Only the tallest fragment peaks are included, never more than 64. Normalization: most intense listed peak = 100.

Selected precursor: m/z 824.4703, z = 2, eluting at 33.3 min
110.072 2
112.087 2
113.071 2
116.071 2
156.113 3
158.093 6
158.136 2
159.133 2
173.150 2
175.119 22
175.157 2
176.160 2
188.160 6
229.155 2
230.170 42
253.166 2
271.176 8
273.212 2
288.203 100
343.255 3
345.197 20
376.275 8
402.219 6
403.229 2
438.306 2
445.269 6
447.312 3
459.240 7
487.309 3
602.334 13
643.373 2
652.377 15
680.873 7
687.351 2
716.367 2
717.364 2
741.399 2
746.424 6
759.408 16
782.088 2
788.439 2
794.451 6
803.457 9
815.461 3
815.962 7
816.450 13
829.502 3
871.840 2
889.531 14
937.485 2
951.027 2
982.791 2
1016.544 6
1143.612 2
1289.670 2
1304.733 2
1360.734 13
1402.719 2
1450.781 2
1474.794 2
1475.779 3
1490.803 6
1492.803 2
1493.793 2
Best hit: no peptide assigned

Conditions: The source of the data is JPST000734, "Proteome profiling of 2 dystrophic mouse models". Source organism: Mus musculus. Recorded for this sample: strain: C57BL/6 background; material: tibialis anterior muscle; health: mixed: healthy and Duchenne muscular dystrophy models; time: 80 weeks of age; multiplexed genotypes: wild type, mdx, mdx52 (3 mice each); fraction: IEF fraction 26. Peptides were generated by digestion with trypsin. Which instrument and fragmentation? Q Exactive and HCD.